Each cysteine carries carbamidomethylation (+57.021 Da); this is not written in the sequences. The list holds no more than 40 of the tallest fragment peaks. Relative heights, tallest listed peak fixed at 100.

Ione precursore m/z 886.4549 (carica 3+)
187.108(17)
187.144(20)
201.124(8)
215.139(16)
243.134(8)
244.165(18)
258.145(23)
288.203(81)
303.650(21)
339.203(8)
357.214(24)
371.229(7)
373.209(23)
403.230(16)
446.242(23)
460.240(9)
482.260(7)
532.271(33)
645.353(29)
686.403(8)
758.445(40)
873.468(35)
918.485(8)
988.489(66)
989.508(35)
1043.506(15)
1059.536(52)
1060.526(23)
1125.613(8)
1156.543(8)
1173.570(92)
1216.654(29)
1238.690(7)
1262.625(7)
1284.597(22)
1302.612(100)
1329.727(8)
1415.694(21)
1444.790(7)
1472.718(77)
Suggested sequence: (pyro)-QSLINNGGGHLNHALFWELLSPEK
Confidence: 0.60
Peak labels: 187.11 -> y3^2 | 258.15 -> y2-H2O | 373.21 -> y3 | 460.24 -> y4 | 686.40 -> y6

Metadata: The sample under study is from Streptococcus mutans serotype C. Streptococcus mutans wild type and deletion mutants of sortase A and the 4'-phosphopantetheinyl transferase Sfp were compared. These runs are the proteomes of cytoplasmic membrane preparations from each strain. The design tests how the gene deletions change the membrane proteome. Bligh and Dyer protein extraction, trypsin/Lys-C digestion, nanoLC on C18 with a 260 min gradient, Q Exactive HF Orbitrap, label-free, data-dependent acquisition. Sample details: material: cytoplasmic membrane; medium: Terleckyj defined medium; genotype: srtA deletion. Cleaved with trypsin. Instrument: Q Exactive HF.